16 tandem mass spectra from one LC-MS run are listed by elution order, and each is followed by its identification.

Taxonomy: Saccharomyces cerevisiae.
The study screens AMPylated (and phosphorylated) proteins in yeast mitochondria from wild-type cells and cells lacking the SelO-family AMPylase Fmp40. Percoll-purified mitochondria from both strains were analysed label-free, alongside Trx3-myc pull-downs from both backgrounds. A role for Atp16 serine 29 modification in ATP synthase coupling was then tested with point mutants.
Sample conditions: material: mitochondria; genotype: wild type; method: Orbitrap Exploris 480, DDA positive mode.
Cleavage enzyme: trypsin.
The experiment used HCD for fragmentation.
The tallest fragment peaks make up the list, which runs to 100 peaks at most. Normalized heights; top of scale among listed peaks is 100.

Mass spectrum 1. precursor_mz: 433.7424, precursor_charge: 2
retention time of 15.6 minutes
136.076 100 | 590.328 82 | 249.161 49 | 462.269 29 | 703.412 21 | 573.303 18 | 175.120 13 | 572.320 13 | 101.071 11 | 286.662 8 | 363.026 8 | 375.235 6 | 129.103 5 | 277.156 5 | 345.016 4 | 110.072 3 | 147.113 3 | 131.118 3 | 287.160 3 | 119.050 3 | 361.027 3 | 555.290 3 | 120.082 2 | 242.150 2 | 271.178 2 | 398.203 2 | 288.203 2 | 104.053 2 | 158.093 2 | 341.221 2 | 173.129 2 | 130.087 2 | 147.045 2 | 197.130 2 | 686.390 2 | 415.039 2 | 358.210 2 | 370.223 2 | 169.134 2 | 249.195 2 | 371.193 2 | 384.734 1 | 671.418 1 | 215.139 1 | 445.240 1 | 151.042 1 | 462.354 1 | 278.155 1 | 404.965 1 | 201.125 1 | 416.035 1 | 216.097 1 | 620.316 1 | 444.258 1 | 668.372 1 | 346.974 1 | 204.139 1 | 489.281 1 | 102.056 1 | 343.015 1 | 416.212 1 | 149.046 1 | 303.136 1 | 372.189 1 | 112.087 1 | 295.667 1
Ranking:
1) YLQSSIR: very high, 99%
Calculated mass: 865.4658 Da
Error: +5.2 ppm
Matched intensity: 82%
Species: Saccharomyces cerevisiae
Peak assignments:
101.071 → Q immonium
112.087 → R-NH3 immonium
136.076 → Y immonium
158.093 → y1-NH3
173.129 → int SI-CO
175.120 → y1
201.125 → int SI
216.097 → int QS
242.150 → int LQ
249.161 → a2
271.178 → y2-NH3
277.156 → b2
286.662 → y5-H2O^2+
288.203 → y2
295.667 → y5^2+
358.210 → y3-NH3
375.235 → y3
416.212 → int LQSS
444.258 → y4-H2O
445.240 → y4-NH3
462.269 → y4
572.320 → y5-H2O
573.303 → y5-NH3
590.328 → y5
686.390 → y6-NH3
703.412 → y6

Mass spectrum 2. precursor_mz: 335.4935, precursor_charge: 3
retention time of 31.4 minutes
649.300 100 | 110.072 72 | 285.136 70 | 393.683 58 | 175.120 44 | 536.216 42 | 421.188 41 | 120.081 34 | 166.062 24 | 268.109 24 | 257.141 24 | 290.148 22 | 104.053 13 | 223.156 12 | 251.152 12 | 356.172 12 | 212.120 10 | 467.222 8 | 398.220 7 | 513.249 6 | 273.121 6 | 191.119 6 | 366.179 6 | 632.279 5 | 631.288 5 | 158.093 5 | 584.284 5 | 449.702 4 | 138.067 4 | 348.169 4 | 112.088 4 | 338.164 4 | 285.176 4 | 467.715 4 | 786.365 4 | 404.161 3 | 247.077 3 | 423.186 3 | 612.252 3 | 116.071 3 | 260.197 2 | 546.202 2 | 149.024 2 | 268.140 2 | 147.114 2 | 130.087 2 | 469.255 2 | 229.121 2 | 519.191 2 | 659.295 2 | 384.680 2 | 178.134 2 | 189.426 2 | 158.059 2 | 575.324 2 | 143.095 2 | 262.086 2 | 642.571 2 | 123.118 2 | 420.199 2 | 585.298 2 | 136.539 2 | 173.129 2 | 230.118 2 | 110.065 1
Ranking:
1) AFHLDMDR: very high, 99%
Calculated mass: 1003.4546 Da
Error: +4.1 ppm
Matched intensity: 83%
Species: Saccharomyces cerevisiae
Peak assignments:
104.053 → M immonium
110.072 → H immonium
112.088 → R-NH3 immonium
120.081 → F immonium
158.093 → y1-NH3
175.120 → y1
191.119 → a2
223.156 → int HL-CO
229.121 → int LD
247.077 → int DM
251.152 → int HL
257.141 → int FH-CO
273.121 → y2-NH3
285.136 → int FH
290.148 → y2
338.164 → b3-H2O
356.172 → b3
366.179 → int HLD
384.680 → y6-H2O^2+
393.683 → y6^2+
398.220 → int FHL
404.161 → y3-NH3
421.188 → y3
467.222 → y7^2+
469.255 → b4
513.249 → int FHLD
519.191 → y4-NH3
536.216 → y4
584.284 → b5
631.288 → y5-H2O
632.279 → y5-NH3
649.300 → y5
786.365 → y6

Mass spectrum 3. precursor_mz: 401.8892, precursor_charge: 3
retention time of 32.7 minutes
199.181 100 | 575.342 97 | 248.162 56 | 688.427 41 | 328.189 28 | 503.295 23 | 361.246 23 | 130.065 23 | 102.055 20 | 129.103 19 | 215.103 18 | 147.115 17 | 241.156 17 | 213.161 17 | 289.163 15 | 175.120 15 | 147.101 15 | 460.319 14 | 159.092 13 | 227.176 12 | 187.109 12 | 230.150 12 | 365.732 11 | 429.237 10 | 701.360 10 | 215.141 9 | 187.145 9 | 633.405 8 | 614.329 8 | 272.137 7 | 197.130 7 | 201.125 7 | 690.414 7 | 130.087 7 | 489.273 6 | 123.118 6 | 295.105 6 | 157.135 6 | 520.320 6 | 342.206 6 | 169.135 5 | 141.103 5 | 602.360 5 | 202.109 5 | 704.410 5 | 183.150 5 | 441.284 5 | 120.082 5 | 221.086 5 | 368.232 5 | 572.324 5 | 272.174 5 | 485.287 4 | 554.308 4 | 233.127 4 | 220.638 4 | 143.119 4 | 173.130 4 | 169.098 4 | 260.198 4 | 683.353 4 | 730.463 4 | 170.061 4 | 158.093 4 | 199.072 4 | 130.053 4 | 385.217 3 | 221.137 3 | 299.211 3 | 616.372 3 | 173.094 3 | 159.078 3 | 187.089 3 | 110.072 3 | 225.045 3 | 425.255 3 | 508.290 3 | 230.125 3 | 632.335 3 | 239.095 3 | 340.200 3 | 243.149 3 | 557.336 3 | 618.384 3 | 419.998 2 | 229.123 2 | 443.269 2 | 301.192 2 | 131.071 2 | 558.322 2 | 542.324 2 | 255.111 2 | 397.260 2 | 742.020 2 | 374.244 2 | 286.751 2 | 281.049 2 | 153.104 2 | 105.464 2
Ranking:
1) KGLWSETLNR: high, 90%
Calculated mass: 1202.6408 Da
Error: +4.1 ppm
Matched intensity: 16%
Species: Saccharomyces cerevisiae
Peak assignments:
102.055 → E immonium
141.103 → b3-H2O^2+
158.093 → y1-NH3
159.092 → W immonium
169.098 → b2-NH3
175.120 → y1
243.149 → b4^2+
272.137 → y2-NH3
289.163 → y2
299.211 → b3
385.217 → y3-NH3
485.287 → b4
503.295 → y4
554.308 → b5-H2O
572.324 → b5
614.329 → y5-H2O
632.335 → y5
683.353 → b6-H2O
701.360 → b6

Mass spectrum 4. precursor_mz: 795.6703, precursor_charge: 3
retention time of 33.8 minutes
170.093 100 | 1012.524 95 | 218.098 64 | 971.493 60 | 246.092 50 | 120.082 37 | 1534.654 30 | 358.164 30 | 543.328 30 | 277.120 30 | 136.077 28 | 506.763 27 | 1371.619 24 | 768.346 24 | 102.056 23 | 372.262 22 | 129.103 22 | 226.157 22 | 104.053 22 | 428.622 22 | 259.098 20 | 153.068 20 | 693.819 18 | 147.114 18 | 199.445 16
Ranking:
1) NMAEEFEYDDEPDEQGNPKK: high, 90%
Calculated mass: 2383.9751 Da
Error: +5.9 ppm
Matched intensity: 64%
Species: Saccharomyces cerevisiae
Peak assignments:
102.056 → E immonium
104.053 → M immonium
120.082 → F immonium
129.103 → y1-H2O
136.077 → Y immonium
147.114 → y1
218.098 → a2
226.157 → int PK
246.092 → b2
277.120 → int EF
372.262 → y3
506.763 → y9^2+
543.328 → y5
1012.524 → y9
1371.619 → y12
1534.654 → y13

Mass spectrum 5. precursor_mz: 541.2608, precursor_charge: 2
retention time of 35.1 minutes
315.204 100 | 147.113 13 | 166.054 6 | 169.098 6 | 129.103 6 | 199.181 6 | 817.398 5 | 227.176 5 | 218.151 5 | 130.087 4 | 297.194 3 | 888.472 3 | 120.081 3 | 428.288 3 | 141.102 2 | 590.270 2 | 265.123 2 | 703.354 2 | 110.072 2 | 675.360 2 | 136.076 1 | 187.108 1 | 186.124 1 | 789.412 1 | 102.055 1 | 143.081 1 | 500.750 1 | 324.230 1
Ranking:
1) DRFGNLNVM[+15.9949]: high, 90%
Calculated mass: 1080.5022 Da
Error: +4.5 ppm
Matched intensity: 13%
Species: Saccharomyces cerevisiae
Peak assignments:
102.055 → y1-CH4SO
120.081 → F immonium
166.054 → y1
265.123 → y2
590.270 → b5
675.360 → a6
703.354 → b6
817.398 → b7

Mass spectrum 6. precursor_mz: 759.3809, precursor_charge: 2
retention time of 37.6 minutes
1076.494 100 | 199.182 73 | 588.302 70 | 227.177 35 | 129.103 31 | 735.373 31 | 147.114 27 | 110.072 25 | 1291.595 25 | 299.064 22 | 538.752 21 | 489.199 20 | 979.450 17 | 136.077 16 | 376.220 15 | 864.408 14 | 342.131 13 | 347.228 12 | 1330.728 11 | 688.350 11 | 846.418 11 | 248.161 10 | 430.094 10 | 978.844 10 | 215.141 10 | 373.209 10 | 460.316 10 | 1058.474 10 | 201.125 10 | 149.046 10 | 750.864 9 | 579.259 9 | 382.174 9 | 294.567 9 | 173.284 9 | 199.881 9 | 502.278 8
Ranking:
1) LITNPDEFPDGATK: very high, 99%
Calculated mass: 1516.7409 Da
Error: +4.2 ppm
Matched intensity: 71%
Species: Saccharomyces cerevisiae
Peak assignments:
129.103 → y1-H2O
147.114 → y1
199.182 → a2
215.141 → int IT
227.177 → b2
248.161 → y2
342.131 → int PDE
376.220 → y4
489.199 → int PDEF
538.752 → y10^2+
588.302 → y6
735.373 → y7
750.864 → p-NH3^2+
864.408 → y8
979.450 → y9
1058.474 → y10-H2O
1076.494 → y10
1291.595 → y12

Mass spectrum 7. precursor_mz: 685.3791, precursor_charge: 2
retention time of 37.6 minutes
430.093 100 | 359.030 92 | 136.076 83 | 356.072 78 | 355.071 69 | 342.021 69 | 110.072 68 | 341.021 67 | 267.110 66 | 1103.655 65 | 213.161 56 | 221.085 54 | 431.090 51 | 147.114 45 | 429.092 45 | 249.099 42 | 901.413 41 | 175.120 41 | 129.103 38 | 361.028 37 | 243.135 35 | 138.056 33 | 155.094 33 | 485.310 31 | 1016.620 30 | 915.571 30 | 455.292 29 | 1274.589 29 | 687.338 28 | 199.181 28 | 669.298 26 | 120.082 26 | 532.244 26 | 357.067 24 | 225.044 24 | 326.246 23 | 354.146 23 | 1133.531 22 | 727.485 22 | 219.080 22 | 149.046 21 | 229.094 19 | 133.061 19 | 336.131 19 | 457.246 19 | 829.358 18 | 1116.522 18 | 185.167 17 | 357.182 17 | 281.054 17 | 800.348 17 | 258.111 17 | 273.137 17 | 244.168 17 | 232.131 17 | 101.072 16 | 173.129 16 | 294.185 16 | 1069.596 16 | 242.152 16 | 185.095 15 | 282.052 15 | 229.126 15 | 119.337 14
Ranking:
1) EHSTSTGIGLVLR: high, 90%
Calculated mass: 1368.7361 Da
Error: +5.5 ppm
Matched intensity: 19%
Species: Saccharomyces cerevisiae
Peak assignments:
110.072 → H immonium
175.120 → y1
249.099 → b2-H2O
267.110 → b2
336.131 → b3-H2O
354.146 → b3
727.485 → y7
915.571 → y9
1016.620 → y10
1103.655 → y11

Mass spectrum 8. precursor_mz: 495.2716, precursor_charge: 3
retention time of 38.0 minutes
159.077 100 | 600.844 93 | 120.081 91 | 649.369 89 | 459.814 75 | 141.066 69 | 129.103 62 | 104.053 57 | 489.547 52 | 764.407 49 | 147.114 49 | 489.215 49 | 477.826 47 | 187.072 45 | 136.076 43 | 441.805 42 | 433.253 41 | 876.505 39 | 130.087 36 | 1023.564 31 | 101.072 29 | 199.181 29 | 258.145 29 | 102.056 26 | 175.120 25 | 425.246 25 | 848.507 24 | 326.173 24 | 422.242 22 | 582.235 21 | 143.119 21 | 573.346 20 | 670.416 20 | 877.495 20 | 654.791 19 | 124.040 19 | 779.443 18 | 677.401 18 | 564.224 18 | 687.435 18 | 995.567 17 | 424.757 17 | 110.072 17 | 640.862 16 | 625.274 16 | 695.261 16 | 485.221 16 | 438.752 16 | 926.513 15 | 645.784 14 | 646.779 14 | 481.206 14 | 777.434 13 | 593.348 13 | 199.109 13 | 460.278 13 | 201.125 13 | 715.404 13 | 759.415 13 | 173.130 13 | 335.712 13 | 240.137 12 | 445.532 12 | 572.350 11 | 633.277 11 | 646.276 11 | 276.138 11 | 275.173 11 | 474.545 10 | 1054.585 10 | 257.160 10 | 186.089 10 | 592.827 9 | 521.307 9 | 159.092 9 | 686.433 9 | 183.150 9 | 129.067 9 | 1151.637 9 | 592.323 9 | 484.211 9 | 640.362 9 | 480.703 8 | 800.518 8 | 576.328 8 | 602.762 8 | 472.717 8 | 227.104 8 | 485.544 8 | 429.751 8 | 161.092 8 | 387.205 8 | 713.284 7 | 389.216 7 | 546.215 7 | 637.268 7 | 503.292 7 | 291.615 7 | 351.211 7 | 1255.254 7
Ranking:
1) GEPPRLPESVFQK: very high, 99%
Calculated mass: 1482.7831 Da
Error: +6.7 ppm
Matched intensity: 32%
Species: Saccharomyces cerevisiae
Peak assignments:
101.072 → Q immonium
102.056 → E immonium
120.081 → F immonium
129.103 → y1-H2O
130.087 → y1-NH3
147.114 → y1
159.077 → a2
187.072 → b2
257.160 → y2-H2O
258.145 → y2-NH3
275.173 → y2
422.242 → y3
521.307 → y4
600.844 → y10^2+
640.362 → y11-H2O^2+
640.862 → y11-NH3^2+
649.369 → y11^2+

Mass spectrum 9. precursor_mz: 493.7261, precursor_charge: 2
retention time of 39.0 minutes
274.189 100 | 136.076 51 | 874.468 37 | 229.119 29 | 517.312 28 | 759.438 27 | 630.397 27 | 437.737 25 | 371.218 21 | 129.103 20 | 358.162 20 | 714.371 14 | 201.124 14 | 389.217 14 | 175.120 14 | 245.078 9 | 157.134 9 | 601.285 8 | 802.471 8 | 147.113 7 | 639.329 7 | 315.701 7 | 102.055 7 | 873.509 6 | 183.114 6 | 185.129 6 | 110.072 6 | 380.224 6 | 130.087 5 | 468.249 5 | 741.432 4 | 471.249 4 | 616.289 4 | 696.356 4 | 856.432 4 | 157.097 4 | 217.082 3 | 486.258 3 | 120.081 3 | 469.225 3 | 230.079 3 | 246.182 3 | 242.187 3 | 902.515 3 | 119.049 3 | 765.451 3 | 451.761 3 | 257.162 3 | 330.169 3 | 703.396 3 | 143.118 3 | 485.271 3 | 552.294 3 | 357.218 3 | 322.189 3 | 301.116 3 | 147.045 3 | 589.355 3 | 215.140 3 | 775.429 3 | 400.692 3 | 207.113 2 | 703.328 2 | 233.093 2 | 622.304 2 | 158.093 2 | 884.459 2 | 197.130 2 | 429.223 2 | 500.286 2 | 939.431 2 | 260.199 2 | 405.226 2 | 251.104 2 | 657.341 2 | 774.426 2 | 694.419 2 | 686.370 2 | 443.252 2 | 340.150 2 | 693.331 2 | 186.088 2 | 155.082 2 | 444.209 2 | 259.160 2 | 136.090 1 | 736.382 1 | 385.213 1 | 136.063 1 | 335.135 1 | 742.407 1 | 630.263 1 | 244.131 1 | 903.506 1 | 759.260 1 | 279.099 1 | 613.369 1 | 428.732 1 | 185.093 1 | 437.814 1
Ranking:
1) EGPSFM[+15.9949]FR: high, 90%
Calculated mass: 985.4328 Da
Error: +5.0 ppm
Matched intensity: 8%
Species: Saccharomyces cerevisiae
Peak assignments:
102.055 → a1
120.081 → F immonium
158.093 → y1-NH3
175.120 → y1
322.189 → y2
400.692 → y6^2+
405.226 → y3-CH4SO
469.225 → y3
552.294 → y4-CH4SO
616.289 → y4
639.329 → y5-CH4SO
703.328 → y5
736.382 → y6-CH4SO

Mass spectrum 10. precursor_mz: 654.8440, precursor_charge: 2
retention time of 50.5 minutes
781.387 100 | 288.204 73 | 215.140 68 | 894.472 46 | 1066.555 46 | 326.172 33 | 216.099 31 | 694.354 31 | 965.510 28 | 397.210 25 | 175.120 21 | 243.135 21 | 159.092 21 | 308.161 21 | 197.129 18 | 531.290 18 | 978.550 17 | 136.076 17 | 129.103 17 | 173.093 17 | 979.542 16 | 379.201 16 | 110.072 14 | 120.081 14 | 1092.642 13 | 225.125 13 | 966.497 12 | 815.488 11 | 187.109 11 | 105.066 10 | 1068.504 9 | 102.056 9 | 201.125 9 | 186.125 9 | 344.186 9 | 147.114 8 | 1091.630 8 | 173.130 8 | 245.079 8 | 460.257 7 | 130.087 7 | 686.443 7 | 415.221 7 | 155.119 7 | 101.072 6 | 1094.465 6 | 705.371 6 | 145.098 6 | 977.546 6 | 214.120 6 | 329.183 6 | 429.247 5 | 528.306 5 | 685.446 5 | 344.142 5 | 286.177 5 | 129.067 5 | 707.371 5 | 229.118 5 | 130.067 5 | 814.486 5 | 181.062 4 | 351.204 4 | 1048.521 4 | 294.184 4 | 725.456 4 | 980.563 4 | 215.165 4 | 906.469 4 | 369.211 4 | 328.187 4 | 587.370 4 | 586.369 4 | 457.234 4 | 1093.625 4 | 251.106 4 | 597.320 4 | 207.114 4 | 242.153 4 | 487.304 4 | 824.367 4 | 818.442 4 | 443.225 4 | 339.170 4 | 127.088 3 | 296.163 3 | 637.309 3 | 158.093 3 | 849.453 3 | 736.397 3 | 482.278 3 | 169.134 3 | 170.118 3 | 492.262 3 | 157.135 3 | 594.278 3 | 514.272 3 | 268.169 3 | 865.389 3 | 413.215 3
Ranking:
1) EITALSYAGDIR: very high, 99%
Calculated mass: 1307.6721 Da
Error: +1.0 ppm
Matched intensity: 58%
Species: Saccharomyces cerevisiae
Peak assignments:
101.072 → int AG-CO
102.056 → a1
129.067 → int AG
136.076 → Y immonium
145.098 → int TA-CO
158.093 → y1-NH3
173.093 → int TA
173.130 → int LS-CO
175.120 → y1
201.125 → int LS
215.140 → a2
225.125 → b2-H2O
229.118 → int DI
243.135 → b2
251.106 → int SY
268.169 → int ITA-H2O
286.177 → int ITA
288.204 → y2
326.172 → b3-H2O
339.170 → y6-NH3^2+
344.186 → b3
397.210 → b4-H2O
415.221 → b4
443.225 → y4-NH3
460.257 → y4
528.306 → b5
531.290 → y5
597.320 → b6-H2O
694.354 → y6
781.387 → y7
894.472 → y8
906.469 → b9
965.510 → y9
1066.555 → y10
Likely co-fragmented peptide: SQLYEVVIQAR/2 at m/z 653.36, with b2 216.099, b3 329.183, y4 487.304, y5 586.369, y7 814.486, y8 977.546

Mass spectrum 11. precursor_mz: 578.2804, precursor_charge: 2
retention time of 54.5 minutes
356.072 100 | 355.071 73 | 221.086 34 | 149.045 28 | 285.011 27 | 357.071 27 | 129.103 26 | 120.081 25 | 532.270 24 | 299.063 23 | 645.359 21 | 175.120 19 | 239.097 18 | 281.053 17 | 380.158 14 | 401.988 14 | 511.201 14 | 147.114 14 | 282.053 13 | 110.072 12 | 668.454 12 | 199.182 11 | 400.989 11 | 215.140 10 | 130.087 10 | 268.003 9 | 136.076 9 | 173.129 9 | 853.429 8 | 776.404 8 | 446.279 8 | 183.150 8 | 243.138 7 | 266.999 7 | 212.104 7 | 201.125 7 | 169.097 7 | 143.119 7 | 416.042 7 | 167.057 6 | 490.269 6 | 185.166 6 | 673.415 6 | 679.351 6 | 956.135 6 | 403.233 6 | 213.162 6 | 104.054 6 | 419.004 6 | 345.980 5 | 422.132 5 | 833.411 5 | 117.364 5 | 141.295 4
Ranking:
1) [-17.0265]-QGPNMLEIDR: high, 90%
Calculated mass: 1154.5390 Da
Error: +6.3 ppm
Matched intensity: 11%
Species: Saccharomyces cerevisiae
Peak assignments:
104.054 → M immonium
175.120 → y1
380.158 → b4
403.233 → y3
511.201 → b5
645.359 → y5
776.404 → y6

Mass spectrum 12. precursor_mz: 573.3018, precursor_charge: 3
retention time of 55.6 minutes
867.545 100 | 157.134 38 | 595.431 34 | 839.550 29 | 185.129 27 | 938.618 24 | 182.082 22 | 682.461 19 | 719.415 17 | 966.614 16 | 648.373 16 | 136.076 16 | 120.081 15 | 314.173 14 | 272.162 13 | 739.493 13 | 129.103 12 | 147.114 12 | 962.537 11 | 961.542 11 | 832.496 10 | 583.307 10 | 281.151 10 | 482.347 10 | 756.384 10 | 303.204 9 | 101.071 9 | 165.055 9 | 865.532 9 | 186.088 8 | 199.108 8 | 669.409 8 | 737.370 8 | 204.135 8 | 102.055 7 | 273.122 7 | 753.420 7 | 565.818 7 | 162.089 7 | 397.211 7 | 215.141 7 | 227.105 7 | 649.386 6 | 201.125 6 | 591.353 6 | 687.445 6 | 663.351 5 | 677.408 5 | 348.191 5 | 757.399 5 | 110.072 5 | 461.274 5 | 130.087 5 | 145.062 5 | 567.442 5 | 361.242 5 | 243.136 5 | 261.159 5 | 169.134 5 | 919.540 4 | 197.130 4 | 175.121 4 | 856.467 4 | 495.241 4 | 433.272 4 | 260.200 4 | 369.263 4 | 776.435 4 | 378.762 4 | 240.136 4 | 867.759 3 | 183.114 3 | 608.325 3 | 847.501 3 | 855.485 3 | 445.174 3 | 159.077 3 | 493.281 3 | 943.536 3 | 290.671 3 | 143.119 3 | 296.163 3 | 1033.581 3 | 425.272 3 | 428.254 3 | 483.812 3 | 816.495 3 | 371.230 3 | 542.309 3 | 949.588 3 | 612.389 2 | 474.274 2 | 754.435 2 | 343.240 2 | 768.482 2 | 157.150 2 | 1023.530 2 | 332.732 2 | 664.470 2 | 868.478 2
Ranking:
1) M[+15.9949]PHLIELDGLSVSYK: high, 90%
Calculated mass: 1716.8757 Da
Error: +4.6 ppm
Matched intensity: 12%
Species: Saccharomyces cerevisiae
Peak assignments:
102.055 → E immonium
110.072 → H immonium
129.103 → y1-H2O
130.087 → y1-NH3
136.076 → Y immonium
147.114 → y1
199.108 → y3^2+
397.211 → y3
495.241 → b4
583.307 → y5
608.325 → b5
737.370 → b6
753.420 → y7
Likely co-fragmented peptide: ALELAGPSFIK/2 at m/z 573.33, with b2 185.129, y2 260.200, b3 314.173, y5 591.353, y6 648.373, y7 719.415, y8 832.496, y9 961.542

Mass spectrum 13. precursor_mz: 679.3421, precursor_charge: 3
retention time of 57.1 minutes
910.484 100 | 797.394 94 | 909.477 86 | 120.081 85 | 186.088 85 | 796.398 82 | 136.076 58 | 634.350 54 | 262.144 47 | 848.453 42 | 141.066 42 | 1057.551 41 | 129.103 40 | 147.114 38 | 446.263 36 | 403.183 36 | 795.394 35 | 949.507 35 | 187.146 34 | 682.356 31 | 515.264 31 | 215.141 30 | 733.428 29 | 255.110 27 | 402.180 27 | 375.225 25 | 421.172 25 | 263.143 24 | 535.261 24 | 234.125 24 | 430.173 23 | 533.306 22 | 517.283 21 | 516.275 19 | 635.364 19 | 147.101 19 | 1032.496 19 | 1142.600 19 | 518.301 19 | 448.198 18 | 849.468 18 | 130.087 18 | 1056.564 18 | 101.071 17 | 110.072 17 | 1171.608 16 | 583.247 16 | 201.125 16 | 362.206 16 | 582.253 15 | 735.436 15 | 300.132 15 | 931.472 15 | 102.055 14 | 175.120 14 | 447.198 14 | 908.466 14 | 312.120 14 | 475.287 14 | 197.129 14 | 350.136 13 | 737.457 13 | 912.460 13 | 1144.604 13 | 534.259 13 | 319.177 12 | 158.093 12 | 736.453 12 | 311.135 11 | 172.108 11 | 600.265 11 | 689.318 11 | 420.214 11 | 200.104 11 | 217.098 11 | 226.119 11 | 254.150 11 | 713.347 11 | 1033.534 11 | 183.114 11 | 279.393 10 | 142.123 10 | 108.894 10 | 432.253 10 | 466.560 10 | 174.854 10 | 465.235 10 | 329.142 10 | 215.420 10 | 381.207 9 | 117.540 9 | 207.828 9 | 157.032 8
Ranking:
1) QAEVGDILNM[+15.9949]TDVTTLGSR: very high, 99%
Calculated mass: 2034.9892 Da
Error: +7.5 ppm
Matched intensity: 22%
Species: Saccharomyces cerevisiae
Peak assignments:
101.071 → a1
102.055 → E immonium
158.093 → y1-NH3
172.108 → a2
175.120 → y1
200.104 → b2
311.135 → b3-H2O
312.120 → b3-NH3
319.177 → y3
329.142 → b3
432.253 → y4
516.275 → y5-NH3
533.306 → y5
582.253 → b6-H2O
583.247 → b6-NH3
600.265 → b6
634.350 → y6
713.347 → b7
733.428 → y7
796.398 → y15-NH3^2+
848.453 → y8
931.472 → y9-H2O
949.507 → y9
Likely co-fragmented peptide: GGANFLDYAAIDK/2 at m/z 677.84, with y1 147.114, b3 186.088, b4 300.132, y3 375.225, y4 446.263, b5 447.198, y7 795.394

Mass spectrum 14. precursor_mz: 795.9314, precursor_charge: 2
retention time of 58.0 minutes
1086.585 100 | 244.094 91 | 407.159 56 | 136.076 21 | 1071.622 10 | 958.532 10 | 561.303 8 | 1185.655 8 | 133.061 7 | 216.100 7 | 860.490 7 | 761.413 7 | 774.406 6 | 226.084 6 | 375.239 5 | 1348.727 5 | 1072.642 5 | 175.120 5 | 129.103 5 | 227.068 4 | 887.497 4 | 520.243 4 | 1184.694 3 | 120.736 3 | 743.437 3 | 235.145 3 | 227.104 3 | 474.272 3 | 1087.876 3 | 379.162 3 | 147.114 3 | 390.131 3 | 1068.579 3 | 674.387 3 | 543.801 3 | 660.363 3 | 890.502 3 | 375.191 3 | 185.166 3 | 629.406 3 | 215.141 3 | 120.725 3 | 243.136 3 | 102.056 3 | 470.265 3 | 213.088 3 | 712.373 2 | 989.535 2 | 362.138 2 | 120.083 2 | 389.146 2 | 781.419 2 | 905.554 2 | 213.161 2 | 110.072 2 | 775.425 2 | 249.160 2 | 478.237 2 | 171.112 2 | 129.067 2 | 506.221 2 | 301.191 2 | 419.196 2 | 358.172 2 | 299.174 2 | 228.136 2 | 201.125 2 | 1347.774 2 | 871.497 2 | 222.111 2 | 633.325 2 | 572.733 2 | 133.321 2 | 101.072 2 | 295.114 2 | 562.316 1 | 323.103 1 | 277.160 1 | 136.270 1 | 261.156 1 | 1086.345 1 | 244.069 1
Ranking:
1) NEYILALNVSVNNK: very high, 99%
Calculated mass: 1589.8413 Da
Error: +4.4 ppm
Matched intensity: 52%
Species: Saccharomyces cerevisiae
Peak assignments:
102.056 → E immonium
129.103 → y1-H2O
136.076 → Y immonium
147.114 → y1
216.100 → a2
226.084 → b2-H2O
227.068 → b2-NH3
228.136 → int LN
244.094 → b2
261.156 → y2
299.174 → int ALN
358.172 → y3-NH3
379.162 → a3
389.146 → b3-H2O
390.131 → b3-NH3
407.159 → b3
474.272 → y4
520.243 → b4
561.303 → y5
633.325 → b5
660.363 → y6
674.387 → y12^2+
774.406 → y7
887.497 → y8
958.532 → y9
1071.622 → y10
1184.694 → y11
1347.774 → y12

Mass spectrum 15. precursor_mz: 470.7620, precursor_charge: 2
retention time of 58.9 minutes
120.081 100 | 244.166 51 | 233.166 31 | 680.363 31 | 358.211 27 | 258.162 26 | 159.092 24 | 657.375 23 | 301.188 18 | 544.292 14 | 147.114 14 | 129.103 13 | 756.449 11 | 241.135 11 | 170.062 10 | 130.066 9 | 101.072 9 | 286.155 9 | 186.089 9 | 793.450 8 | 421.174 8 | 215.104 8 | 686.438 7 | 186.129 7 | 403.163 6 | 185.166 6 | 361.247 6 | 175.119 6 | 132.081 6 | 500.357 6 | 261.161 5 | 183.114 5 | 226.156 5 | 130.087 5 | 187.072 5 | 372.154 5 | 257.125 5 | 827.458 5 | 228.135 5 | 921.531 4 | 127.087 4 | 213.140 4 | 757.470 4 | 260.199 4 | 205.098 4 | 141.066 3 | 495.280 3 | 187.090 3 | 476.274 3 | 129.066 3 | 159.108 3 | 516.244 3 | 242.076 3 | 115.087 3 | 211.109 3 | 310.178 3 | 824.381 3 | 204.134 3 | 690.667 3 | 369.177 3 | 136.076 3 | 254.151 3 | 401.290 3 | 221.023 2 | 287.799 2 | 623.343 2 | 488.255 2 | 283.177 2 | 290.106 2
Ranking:
1) FLGFDTIK: very high, 99%
Calculated mass: 939.5066 Da
Error: +3.1 ppm
Matched intensity: 35%
Species: Saccharomyces cerevisiae
Peak assignments:
120.081 → F immonium
129.103 → y1-H2O
130.087 → y1-NH3
147.114 → y1
233.166 → a2
260.199 → y2
261.161 → b2
361.247 → y3
421.174 → int GFDT
476.274 → y4
623.343 → y5
680.363 → y6
793.450 → y7

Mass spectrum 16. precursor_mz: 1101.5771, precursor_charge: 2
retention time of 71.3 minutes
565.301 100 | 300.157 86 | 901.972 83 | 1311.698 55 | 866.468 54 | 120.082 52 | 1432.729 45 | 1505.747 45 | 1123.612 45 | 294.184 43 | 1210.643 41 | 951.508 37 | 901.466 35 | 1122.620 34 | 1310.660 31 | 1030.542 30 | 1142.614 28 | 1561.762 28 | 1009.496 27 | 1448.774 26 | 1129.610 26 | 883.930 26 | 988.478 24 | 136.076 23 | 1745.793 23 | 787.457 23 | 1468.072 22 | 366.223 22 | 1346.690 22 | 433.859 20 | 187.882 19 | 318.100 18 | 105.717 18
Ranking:
1) LLGPLFESSEVNEQGSLLNR: high, 90%
Calculated mass: 2201.1328 Da
Error: +3.1 ppm
Matched intensity: 27%
Species: Saccharomyces cerevisiae
Peak assignments:
120.082 → F immonium
565.301 → y10^2+
787.457 → y7
988.478 → y18^2+
1030.542 → y9
1129.610 → y10
1432.729 → y13
1561.762 → y14